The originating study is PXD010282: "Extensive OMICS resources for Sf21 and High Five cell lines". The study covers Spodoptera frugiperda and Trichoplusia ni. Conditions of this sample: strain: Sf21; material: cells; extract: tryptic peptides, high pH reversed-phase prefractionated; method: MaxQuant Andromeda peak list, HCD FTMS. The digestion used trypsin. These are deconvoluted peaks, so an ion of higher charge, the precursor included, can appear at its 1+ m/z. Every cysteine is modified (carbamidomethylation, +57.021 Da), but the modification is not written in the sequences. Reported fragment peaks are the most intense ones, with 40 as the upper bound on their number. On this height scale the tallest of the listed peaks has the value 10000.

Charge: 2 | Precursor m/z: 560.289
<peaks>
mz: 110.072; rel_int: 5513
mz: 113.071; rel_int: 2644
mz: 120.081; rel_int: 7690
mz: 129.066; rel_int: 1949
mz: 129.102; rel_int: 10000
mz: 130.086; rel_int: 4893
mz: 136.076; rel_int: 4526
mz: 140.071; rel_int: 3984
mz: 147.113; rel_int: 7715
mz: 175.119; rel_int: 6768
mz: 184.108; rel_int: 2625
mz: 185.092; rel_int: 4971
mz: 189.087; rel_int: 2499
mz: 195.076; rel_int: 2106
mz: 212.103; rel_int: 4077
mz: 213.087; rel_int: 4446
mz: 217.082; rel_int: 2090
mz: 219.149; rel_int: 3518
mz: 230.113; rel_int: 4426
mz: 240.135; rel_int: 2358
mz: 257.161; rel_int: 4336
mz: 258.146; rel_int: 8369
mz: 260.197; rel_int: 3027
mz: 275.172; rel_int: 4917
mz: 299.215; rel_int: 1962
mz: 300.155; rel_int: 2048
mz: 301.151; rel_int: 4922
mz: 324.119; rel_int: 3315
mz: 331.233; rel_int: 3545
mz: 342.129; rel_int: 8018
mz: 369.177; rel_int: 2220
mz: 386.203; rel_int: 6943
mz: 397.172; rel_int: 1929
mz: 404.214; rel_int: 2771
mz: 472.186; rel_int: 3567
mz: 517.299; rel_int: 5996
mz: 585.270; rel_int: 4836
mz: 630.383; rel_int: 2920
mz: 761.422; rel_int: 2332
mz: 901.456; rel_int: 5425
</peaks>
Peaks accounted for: 147.113 y1 +K; 275.172 y2 +Q; 404.214 y3 +E; 517.299 y4 +I; 630.383 y5 +I; 761.422 y6 +M; 230.113 b2 +QT; 129.102 y1-H2O; 130.086 y1-NH3; 257.161 y2-H2O; 258.146 y2-NH3; 386.203 y3-H2O; 212.103 b2-H2O; 213.087 b2-NH3; 342.129 b3-NH3; 472.186 b4-H2O; 585.270 b5-H2O
Best candidate: QTEMIIEQK (0.85); else QTEMLLEQK (0.10)
The sequence fits with Ile and with Leu.
Monoisotopic mass: 1118.5642 Da
Explained intensity: 53%
Cleavages seen: 7 of 8
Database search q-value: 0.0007
Order taken from the database: Q1-T2